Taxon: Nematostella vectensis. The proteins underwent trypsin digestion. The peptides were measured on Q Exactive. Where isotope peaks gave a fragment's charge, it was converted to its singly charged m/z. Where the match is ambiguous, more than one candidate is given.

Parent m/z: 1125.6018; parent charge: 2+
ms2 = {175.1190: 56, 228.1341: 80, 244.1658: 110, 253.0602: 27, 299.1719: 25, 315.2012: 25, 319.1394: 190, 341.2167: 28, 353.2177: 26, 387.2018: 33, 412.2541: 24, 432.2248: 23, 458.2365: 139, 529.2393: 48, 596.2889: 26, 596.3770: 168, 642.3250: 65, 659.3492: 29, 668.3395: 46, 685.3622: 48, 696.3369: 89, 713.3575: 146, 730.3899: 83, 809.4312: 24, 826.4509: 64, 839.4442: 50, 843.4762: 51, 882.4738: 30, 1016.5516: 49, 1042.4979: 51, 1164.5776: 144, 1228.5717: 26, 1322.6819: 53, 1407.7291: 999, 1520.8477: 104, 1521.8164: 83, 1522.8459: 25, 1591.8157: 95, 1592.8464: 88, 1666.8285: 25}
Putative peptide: NGFINLALPFFGFSEPIAAPK
P(correct): 90%
Modifications: none | Calculated mass: 2249.1885 Da | Share of listed intensity explained: 65% | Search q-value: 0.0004 | Neutral mass: 2249.189 Da | Order not fixed by the main ion series: N1-F3, N5-L6, P9-F11, G12-E15, P16-A18, P20-K21
Labelled peaks: {"244.1658": "y2", "315.2012": "y3", "596.3770": "y6", "1016.5516": "y10", "1407.7291": "y13", "319.1394": "b3", "432.2248": "b4", "659.3492": "b6", "730.3899": "b7", "843.4762": "b8", "529.2393": "b5-NH3", "642.3250": "b6-NH3", "713.3575": "b7-NH3", "826.4509": "b8-NH3", "228.1341": "internal IN", "299.1719": "internal NLA", "341.2167": "internal INL", "353.2177": "internal PIAA", "412.2541": "internal INLA", "596.2889": "internal PFFGF"}